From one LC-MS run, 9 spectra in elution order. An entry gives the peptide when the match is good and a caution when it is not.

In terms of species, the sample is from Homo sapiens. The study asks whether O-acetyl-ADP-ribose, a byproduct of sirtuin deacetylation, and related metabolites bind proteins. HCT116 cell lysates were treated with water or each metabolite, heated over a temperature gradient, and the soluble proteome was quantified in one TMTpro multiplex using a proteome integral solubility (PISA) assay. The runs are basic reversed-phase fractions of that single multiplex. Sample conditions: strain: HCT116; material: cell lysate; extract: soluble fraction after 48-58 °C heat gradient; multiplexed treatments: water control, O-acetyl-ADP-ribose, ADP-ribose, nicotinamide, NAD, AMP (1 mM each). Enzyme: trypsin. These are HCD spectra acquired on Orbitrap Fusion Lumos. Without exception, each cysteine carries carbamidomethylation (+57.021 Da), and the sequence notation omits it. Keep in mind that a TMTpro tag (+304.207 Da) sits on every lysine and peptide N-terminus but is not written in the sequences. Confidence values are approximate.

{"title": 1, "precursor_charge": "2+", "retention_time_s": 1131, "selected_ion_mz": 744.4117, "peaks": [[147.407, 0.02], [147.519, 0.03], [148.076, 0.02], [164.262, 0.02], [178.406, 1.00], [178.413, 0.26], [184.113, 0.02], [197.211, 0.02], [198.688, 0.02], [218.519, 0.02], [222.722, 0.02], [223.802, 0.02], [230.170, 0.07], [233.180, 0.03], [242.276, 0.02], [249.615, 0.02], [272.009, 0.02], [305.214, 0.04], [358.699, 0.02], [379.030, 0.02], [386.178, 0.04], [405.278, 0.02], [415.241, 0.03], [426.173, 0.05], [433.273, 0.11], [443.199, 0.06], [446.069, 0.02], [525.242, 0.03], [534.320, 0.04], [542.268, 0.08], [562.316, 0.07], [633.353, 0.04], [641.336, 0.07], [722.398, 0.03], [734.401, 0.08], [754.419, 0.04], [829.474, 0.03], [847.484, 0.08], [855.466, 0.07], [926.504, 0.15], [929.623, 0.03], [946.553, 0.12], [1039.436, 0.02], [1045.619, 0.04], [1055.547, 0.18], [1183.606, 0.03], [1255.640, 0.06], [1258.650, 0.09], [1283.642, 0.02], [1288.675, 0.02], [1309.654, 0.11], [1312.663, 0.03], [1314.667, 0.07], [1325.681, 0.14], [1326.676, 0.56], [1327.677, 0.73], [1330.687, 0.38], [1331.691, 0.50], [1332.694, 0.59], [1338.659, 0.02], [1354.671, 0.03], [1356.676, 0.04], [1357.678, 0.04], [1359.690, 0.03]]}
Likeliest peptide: QEATLVVGGD[Dehydrated]GR
Conf.: 80%
Observed mass: 1486.809 Da
Ion assignments: 305.214 = intact tag | 386.178 = y4 | 405.278 = a1 | 426.173 = y5-NH3 | 433.273 = b1 | 443.199 = y5 | 525.242 = y6-NH3 | 534.320 = a2 | 542.268 = y6 | 562.316 = b2 | 633.353 = b3 | 641.336 = y7 | 734.401 = b4 | 754.419 = y8 | 829.474 = b5-H2O | 847.484 = b5 | 855.466 = y9 | 926.504 = y10 | 946.553 = b6 | 1045.619 = b7 | 1055.547 = y11

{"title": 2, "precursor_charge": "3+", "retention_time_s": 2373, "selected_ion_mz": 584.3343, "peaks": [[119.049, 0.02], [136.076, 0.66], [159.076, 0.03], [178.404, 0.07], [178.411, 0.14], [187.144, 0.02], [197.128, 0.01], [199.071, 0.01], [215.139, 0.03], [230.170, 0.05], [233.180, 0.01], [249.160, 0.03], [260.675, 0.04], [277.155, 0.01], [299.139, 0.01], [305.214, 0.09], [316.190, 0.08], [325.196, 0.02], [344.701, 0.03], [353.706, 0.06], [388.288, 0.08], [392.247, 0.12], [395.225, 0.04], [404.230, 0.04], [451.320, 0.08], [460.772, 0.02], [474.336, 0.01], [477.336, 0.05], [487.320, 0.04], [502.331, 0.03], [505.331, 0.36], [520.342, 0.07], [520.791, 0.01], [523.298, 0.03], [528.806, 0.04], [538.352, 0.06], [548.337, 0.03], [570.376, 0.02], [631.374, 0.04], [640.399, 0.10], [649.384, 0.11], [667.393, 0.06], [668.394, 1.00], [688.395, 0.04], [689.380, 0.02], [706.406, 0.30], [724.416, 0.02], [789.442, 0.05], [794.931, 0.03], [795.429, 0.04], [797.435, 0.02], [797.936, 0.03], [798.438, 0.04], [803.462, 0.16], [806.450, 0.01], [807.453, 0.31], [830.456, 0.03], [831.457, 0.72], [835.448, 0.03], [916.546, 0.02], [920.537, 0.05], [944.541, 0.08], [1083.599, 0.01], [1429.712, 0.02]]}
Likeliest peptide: no peptide assigned
Observed mass: 1749.981 Da

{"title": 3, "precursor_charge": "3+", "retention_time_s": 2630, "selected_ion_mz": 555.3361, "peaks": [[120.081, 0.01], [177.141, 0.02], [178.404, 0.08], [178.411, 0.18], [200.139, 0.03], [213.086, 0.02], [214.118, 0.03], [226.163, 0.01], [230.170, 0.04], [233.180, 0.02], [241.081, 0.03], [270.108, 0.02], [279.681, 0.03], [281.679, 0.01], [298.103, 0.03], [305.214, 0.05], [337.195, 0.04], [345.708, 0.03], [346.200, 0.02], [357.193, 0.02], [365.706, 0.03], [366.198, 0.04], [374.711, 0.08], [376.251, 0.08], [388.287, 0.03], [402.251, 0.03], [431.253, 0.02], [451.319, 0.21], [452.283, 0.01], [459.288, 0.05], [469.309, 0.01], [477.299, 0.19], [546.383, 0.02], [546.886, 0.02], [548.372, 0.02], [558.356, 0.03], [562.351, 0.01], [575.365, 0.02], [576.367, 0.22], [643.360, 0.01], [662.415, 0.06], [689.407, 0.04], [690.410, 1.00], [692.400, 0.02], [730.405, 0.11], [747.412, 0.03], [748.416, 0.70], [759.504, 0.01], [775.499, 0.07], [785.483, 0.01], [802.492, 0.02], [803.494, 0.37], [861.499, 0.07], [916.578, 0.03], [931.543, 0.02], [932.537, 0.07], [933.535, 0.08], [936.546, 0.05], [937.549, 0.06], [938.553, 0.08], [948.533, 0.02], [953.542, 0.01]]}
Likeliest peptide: ATVNLLGEE[Dehydrated]K
Conf.: 70%
Close rivals: ATVNLLGE[Dehydrated]EK 20%
Species: Homo sapiens | Observed mass: 1662.986 Da
Ion assignments (best match): 213.086 = int(EE[Dehydrated]-CO) | 214.118 = int(VN) | 226.163 = y1 2+ | 241.081 = int(EE[Dehydrated]) | 281.679 = y2 2+ | 298.103 = int(GEE[Dehydrated]) | 305.214 = intact tag | 337.195 = y3-H2O 2+ | 346.200 = y3 2+ | 365.706 = y4-H2O 2+ | 366.198 = y4-NH3 2+ | 374.711 = y4 2+ | 376.251 = b1 | 431.253 = y5 2+ | 451.319 = y1 | 459.288 = b2-H2O | 477.299 = b2 | 548.372 = a3 | 558.356 = b3-H2O | 562.351 = y2 | 576.367 = b3 | 662.415 = a4 | 690.410 = b4 | 730.405 = y4-H2O | 748.416 = y4 | 775.499 = a5 | 785.483 = b5-H2O | 803.494 = b5 | 861.499 = y5 | 916.578 = b6

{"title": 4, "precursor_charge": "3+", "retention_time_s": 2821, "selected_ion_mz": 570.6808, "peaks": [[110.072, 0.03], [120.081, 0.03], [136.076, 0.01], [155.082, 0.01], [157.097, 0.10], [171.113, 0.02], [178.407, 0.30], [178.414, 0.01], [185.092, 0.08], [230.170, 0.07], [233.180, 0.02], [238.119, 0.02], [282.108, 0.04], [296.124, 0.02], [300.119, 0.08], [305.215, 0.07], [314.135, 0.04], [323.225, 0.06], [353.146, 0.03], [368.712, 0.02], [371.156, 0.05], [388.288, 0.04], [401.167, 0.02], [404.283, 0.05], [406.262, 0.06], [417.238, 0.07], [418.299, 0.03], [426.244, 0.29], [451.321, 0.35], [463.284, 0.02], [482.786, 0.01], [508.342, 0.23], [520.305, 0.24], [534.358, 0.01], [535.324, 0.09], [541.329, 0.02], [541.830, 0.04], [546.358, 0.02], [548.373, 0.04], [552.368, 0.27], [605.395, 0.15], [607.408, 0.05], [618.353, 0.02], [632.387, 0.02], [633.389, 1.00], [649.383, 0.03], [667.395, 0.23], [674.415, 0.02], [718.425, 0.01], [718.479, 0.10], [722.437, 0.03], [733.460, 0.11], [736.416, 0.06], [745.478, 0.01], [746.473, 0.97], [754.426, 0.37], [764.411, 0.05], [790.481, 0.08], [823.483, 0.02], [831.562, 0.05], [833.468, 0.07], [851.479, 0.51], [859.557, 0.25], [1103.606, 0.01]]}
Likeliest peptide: TGGLLLPSDTK
Conf.: 99%
Monoisotopic mass: 1709.0220 Da | Species: Homo sapiens | Observed mass: 1709.021 Da | Cleavage: one end was not made by the enzyme
Ion assignments: 157.097 = int(PS-CO) | 171.113 = int(GL) | 185.092 = int(PS) | 282.108 = int(PSD-H2O) | 300.119 = int(PSD) | 305.215 = intact tag | 368.712 = y4-H2O 2+ | 401.167 = int(PSDT) | 406.262 = b1 | 417.238 = y5-H2O 2+ | 426.244 = y5 2+ | 451.321 = y1 | 463.284 = b2 | 482.786 = y6 2+ | 520.305 = b3 | 534.358 = y2-H2O | 552.368 = y2 | 605.395 = a4 | 633.389 = b4 | 649.383 = y3-H2O | 667.395 = y3 | 718.479 = a5 | 736.416 = y4-H2O | 746.473 = b5 | 754.426 = y4 | 831.562 = a6 | 833.468 = y5-H2O | 851.479 = y5 | 859.557 = b6

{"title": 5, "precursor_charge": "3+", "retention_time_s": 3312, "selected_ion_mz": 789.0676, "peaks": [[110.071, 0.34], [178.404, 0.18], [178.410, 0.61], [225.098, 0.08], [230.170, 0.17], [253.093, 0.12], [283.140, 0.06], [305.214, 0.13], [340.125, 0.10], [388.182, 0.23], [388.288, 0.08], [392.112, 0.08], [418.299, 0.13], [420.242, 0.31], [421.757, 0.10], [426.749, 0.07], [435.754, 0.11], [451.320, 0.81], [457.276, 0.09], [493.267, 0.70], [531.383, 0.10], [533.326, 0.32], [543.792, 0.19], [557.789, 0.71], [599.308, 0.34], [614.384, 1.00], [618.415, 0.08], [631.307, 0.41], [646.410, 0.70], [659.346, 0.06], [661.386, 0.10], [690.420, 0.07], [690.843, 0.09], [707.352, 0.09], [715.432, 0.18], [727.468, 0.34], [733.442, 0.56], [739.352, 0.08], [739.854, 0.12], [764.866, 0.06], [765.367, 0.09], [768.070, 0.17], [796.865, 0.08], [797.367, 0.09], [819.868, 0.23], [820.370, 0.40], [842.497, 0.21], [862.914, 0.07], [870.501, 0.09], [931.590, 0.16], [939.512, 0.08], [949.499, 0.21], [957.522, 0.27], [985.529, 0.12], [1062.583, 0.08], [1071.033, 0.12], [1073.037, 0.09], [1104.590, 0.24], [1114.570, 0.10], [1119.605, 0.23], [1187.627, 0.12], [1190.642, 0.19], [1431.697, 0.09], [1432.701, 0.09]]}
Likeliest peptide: DLISHDEM[Oxidation]FS[Formyl]DIYK
Conf.: 90%
Monoisotopic mass: 2364.1805 Da | Species: Homo sapiens | Observed mass: 2364.181 Da
Ion assignments: 110.071 = immonium H | 225.098 = int(SH) | 253.093 = int(HD) | 305.214 = intact tag | 340.125 = int(SHD) | 392.112 = int(DEM[Oxidation]) | 420.242 = b1 | 426.749 = b5-H2O 2+ | 435.754 = b5 2+ | 451.320 = y1 | 493.267 = b6 2+ | 533.326 = b2 | 543.792 = y6-H2O 2+ | 557.789 = b7 2+ | 614.384 = y2 | 618.415 = a3 | 631.307 = b8 2+ | 646.410 = b3 | 690.843 = y8 2+ | 715.432 = b4-H2O | 727.468 = y3 | 733.442 = b4 | 739.352 = y9-H2O 2+ | 739.854 = y9-H2O 2+ isotope | 819.868 = b11 2+ | 820.370 = b11 2+ isotope | 842.497 = y4 | 870.501 = b5 | 939.512 = y5-H2O | 957.522 = y5 | 985.529 = b6 | 1104.590 = y6 | 1114.570 = b7 | 1187.627 = y7-CH4SO | 1431.697 = y9-CH4SO | 1432.701 = y9-CH4SO isotope

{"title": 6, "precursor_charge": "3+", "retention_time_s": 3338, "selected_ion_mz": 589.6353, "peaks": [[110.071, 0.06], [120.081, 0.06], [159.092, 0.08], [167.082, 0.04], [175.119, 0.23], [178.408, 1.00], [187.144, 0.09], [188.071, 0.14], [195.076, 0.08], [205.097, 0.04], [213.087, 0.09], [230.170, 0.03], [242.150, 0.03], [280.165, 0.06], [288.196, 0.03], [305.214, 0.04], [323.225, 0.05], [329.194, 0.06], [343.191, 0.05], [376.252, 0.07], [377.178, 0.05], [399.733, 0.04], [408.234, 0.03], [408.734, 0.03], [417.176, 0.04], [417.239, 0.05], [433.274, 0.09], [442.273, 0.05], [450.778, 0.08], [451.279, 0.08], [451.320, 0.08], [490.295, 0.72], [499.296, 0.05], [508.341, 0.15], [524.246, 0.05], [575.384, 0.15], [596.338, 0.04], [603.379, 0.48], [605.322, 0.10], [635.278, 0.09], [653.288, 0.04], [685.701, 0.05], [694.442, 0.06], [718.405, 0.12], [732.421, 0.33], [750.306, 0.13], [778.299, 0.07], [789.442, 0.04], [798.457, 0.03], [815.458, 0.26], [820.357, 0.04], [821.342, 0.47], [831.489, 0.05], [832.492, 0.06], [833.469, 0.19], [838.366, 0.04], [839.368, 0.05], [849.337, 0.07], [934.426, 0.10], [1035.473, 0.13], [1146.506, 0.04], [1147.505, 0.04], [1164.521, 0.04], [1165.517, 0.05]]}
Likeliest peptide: AGGIETIAN[Ammonia-loss]EFSDR
Conf.: 75%
Observed mass: 1765.884 Da
Ion assignments: 120.081 = immonium F | 175.119 = y1 | 305.214 = intact tag | 376.252 = b1 | 377.178 = y3 | 433.274 = b2 | 490.295 = b3 | 524.246 = y4 | 575.384 = a4 | 603.379 = b4 | 635.278 = y5-H2O | 653.288 = y5 | 732.421 = b5 | 750.306 = y6 | 815.458 = b6-H2O | 821.342 = y7 | 833.469 = b6 | 934.426 = y8 | 1035.473 = y9 | 1146.506 = y10-H2O | 1147.505 = y10-H2O isotope | 1164.521 = y10 | 1165.517 = y10 isotope

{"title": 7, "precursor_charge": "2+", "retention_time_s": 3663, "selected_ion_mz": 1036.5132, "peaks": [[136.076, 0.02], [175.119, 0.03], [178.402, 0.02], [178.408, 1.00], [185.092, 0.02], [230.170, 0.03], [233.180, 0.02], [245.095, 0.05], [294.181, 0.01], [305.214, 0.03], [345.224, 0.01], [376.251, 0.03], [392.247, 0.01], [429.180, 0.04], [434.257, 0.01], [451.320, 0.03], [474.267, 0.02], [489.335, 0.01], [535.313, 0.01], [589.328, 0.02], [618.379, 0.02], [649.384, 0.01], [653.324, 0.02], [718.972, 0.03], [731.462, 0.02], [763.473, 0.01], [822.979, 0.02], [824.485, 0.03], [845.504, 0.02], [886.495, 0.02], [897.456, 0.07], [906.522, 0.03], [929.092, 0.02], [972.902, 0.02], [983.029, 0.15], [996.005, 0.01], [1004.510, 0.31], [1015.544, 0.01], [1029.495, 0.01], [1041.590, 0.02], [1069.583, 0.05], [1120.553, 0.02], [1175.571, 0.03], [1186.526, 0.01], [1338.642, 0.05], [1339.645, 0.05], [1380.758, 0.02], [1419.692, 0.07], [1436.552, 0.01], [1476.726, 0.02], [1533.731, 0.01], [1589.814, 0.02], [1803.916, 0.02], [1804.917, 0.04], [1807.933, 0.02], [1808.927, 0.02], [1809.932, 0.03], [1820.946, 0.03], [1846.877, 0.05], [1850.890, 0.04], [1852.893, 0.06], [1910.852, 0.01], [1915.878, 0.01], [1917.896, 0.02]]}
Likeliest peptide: SM[Oxidation]NPFCEIAVEEAVR
Conf.: 90%
Monoisotopic mass: 2071.0039 Da | Species: Homo sapiens | Observed mass: 2071.012 Da | Cleavage: one end was not made by the enzyme
Ion assignments: 175.119 = y1 | 305.214 = intact tag | 345.224 = y3 | 392.247 = b1 | 474.267 = y4 | 589.328 = b3-CH4SO | 653.324 = b3 | 886.495 = y8 | 1004.510 = precursor-CH4SO 2+ | 1015.544 = y9 | 1175.571 = y10 | 1186.526 = b7 | 1419.692 = y12 | 1533.731 = y13

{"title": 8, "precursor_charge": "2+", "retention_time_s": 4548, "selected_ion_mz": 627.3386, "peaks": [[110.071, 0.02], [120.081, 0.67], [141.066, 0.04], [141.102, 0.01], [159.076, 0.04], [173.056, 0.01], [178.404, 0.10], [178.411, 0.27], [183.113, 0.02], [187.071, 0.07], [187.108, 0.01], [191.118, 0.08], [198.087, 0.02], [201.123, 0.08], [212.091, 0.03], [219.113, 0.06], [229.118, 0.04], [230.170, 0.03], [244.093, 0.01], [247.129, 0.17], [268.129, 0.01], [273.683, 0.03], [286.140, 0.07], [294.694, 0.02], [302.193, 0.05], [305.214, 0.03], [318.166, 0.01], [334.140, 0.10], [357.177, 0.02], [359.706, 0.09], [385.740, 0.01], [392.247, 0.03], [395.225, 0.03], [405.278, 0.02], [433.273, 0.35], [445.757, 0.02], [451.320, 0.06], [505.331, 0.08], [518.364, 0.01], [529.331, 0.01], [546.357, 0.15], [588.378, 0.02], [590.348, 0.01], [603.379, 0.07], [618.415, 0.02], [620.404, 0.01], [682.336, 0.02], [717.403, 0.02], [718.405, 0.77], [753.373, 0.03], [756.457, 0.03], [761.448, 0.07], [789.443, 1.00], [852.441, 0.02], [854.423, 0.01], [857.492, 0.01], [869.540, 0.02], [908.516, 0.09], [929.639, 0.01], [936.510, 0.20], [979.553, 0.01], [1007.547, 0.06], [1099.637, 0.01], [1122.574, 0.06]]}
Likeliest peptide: QLGDAFADL
Conf.: 99%
Monoisotopic mass: 1252.6624 Da | Species: Homo sapiens | Observed mass: 1252.663 Da | Cleavage: one end was not made by the enzyme
Ion assignments: 120.081 = immonium F | 159.076 = int(DA-CO) | 173.056 = int(GD) | 187.071 = int(DA) | 191.118 = int(AF-CO) | 219.113 = int(AF) | 229.118 = y2-H2O | 244.093 = int(GDA) | 247.129 = y2 | 286.140 = int(LGD) | 305.214 = intact tag | 318.166 = y3 | 334.140 = int(DAF) | 357.177 = int(LGDA) | 405.278 = a1 | 433.273 = b1 | 518.364 = a2 | 529.331 = b2-NH3 | 546.357 = b2 | 603.379 = b3 | 718.405 = b4 | 761.448 = a5 | 789.443 = b5 | 908.516 = a6 | 936.510 = b6 | 979.553 = a7 | 1007.547 = b7 | 1122.574 = b8

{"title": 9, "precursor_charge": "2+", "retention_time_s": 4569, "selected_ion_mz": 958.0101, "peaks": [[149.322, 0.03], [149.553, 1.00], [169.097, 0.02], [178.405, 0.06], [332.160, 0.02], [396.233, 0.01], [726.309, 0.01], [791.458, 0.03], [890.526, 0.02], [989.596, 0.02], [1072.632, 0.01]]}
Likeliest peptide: TVTNAVVTVPAYFND
Conf.: 90%
Monoisotopic mass: 1914.0059 Da | Species: Homo sapiens | Observed mass: 1914.006 Da | Cleavage: one end was not made by the enzyme
Ion assignments: 726.309 = y6 | 791.458 = b5 | 890.526 = b6 | 989.596 = b7 | 1072.632 = b8-H2O